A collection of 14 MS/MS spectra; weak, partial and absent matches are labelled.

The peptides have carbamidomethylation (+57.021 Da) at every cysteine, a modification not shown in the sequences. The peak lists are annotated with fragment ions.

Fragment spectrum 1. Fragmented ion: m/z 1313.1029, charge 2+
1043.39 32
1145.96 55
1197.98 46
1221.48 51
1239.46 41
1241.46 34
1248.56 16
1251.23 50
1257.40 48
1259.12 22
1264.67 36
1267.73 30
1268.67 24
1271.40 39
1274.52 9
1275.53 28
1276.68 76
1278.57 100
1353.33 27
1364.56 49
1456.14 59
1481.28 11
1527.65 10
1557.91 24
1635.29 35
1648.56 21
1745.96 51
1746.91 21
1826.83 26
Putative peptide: unassigned

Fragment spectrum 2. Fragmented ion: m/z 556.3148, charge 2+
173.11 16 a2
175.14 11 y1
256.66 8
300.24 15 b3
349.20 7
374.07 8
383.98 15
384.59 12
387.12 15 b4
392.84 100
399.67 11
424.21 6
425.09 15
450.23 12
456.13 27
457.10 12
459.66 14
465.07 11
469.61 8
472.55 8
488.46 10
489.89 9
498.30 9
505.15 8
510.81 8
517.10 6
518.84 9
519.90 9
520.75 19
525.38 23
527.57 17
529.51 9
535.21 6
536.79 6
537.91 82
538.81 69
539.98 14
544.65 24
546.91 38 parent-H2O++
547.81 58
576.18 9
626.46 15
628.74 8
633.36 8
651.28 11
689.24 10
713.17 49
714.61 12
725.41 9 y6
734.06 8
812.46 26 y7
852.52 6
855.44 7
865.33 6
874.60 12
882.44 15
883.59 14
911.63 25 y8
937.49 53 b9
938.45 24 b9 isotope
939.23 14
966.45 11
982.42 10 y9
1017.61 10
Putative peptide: EAVSPPSLRR
Confidence: medium, 70%

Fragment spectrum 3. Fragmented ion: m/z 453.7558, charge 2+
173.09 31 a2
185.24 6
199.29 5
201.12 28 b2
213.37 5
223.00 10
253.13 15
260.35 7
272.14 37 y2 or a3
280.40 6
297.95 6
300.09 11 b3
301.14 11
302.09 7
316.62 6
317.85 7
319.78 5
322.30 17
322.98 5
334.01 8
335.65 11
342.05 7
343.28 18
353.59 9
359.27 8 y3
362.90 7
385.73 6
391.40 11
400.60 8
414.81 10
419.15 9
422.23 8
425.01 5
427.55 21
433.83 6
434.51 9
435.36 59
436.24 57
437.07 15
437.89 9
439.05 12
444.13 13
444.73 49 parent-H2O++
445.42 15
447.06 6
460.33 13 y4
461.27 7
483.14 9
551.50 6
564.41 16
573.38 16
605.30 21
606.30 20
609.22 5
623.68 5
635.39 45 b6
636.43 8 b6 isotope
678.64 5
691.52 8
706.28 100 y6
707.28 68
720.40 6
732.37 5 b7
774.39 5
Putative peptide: SLVFTSPR
Confidence: medium, 70%

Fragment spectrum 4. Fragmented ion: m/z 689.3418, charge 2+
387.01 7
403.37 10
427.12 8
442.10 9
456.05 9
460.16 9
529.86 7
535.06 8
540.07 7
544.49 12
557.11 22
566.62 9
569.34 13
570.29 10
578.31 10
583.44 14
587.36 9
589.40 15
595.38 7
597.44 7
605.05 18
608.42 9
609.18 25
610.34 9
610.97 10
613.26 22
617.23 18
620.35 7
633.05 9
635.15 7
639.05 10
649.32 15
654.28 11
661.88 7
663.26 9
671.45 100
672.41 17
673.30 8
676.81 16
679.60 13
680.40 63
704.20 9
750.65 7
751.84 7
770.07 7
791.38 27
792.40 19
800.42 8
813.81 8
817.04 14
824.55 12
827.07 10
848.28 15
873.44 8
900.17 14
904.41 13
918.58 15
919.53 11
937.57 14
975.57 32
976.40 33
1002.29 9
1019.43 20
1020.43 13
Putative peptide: not identified

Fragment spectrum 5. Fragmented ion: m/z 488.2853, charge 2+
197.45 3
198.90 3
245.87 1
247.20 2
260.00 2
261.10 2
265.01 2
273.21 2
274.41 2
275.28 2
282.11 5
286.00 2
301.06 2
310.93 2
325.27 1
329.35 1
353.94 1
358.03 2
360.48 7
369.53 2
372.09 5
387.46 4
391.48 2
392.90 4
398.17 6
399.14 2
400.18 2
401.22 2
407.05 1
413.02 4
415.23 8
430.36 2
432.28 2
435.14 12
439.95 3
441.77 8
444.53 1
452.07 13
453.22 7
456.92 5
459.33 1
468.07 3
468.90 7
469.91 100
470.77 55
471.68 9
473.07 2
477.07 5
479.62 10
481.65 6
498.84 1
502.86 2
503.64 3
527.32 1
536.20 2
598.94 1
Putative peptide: no confident match

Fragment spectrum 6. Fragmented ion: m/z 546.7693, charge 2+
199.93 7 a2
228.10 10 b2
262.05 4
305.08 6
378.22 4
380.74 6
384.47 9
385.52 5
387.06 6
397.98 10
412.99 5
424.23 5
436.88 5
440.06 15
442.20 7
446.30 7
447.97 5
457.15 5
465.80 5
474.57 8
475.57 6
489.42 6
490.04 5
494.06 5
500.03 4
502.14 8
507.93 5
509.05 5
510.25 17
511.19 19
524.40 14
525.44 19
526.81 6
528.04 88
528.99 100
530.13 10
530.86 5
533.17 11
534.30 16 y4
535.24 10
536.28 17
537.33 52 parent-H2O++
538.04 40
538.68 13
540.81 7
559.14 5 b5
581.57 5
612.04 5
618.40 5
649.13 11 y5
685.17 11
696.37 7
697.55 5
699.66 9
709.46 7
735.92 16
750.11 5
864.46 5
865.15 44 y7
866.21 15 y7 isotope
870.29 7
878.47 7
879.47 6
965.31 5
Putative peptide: NIESDPVYR
Confidence: medium, 80%

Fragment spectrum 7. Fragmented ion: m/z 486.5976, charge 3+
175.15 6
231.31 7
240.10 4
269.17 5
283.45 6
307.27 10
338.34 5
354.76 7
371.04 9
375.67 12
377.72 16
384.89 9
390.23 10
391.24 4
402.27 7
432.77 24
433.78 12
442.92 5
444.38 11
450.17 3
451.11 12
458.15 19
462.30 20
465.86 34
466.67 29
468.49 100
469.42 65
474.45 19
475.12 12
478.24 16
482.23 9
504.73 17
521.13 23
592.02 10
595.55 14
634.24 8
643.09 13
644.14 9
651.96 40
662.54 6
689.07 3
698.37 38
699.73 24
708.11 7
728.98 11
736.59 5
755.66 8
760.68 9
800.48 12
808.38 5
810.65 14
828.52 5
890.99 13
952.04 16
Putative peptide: unassigned

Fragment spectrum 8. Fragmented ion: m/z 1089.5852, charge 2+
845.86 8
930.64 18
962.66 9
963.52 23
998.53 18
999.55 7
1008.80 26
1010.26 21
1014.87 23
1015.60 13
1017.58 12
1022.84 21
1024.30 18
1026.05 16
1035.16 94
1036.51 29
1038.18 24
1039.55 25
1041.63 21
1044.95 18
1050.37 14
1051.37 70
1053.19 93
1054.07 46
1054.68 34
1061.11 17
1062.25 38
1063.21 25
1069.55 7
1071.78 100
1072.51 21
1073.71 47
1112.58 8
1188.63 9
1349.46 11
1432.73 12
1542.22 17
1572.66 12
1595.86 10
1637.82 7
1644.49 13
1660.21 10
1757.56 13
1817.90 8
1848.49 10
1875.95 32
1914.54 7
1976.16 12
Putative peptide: unidentified

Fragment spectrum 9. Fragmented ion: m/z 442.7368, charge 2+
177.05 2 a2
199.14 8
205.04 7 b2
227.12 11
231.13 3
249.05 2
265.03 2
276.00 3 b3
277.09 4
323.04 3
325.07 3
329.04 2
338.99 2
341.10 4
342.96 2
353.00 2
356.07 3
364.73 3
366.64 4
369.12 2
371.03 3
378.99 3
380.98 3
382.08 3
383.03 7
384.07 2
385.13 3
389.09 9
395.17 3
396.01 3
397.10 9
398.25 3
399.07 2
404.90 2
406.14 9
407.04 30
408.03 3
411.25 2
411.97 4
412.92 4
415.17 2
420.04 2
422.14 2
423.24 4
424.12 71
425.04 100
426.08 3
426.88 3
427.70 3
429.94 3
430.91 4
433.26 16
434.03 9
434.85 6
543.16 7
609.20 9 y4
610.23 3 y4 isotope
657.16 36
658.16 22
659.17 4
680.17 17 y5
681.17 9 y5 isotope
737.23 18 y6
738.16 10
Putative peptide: FGAYWIK
Confidence: very low, 30%

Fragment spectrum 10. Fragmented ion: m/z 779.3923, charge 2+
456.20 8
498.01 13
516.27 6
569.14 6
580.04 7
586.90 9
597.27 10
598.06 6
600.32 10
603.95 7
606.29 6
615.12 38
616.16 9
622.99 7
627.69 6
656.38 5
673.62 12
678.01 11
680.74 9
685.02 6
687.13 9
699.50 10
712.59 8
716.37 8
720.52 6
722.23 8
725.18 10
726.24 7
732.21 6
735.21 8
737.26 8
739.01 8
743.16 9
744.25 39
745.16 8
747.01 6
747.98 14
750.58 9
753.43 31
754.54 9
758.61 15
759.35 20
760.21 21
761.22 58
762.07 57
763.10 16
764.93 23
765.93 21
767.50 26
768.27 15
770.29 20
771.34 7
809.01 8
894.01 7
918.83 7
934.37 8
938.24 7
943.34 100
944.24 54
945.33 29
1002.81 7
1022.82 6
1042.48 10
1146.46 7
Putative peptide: not identified

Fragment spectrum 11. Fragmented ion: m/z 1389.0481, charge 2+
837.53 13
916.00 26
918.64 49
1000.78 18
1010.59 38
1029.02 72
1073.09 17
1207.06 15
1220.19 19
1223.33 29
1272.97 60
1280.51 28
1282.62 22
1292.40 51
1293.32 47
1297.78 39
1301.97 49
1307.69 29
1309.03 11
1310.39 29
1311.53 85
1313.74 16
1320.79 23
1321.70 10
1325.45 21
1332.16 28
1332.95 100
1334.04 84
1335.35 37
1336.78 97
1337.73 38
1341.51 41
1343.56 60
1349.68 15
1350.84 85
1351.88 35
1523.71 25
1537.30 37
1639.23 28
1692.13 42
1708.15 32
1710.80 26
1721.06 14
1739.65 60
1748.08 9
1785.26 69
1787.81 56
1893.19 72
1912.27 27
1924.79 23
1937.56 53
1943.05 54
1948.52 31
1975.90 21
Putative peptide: none found

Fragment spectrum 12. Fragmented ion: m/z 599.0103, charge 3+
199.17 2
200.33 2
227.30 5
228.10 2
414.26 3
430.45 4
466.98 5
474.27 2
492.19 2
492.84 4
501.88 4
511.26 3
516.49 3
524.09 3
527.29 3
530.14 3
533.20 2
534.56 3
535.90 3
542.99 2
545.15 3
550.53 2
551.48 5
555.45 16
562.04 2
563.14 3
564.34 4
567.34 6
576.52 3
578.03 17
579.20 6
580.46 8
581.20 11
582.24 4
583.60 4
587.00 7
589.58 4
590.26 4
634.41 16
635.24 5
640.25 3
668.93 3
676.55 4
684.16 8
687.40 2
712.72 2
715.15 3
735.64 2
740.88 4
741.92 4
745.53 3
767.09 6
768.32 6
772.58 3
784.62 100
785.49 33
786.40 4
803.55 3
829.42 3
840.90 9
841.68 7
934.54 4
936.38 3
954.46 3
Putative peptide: no confident match

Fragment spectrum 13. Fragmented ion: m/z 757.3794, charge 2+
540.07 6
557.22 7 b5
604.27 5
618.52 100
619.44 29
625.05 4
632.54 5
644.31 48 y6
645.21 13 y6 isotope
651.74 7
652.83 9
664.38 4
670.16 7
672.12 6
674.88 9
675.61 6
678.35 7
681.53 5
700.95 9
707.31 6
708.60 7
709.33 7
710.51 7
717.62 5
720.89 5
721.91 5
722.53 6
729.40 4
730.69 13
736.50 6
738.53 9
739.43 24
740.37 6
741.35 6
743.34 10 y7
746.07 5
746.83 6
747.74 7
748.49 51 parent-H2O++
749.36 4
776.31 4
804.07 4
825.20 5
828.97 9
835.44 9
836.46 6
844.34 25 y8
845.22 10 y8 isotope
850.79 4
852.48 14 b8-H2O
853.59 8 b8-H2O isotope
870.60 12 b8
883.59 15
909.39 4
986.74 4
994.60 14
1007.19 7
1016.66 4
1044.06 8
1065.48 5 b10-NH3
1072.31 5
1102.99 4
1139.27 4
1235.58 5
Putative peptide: QAELDITVPDAADR
Confidence: medium, 75%

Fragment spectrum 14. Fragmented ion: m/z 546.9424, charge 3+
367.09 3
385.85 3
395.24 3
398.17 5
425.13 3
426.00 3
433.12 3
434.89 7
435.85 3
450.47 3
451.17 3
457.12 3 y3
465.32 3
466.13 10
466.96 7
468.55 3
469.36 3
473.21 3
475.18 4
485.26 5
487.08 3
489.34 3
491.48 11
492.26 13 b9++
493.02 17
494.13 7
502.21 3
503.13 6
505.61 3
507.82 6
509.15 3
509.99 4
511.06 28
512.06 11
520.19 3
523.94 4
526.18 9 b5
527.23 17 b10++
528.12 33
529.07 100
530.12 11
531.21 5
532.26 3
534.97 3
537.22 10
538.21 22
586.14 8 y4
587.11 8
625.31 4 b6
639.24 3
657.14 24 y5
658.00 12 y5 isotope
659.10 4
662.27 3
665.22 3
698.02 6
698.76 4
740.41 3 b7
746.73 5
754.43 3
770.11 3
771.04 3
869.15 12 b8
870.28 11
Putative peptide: MIAPIVDEIAEM(ox)YK
Confidence: fairly high, 90%
Mods: oxidation on M12
Precursor mass error: +0.6 ppm

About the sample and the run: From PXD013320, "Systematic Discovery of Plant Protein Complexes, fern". The sample was obtained from Ceratopteris richardii. Native protein complexes of fern (Ceratopteris richardii) frond extract were separated by size exclusion chromatography to profile co-fractionating proteins. Runs are consecutive fractions of a single separation, with no treatment comparison. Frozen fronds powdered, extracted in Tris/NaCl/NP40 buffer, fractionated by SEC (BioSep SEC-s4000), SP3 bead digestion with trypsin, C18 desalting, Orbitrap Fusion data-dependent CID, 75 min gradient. Digestion: trypsin. The instrument was Orbitrap Fusion. Expect fragment mass errors of up to 0.5 m/z.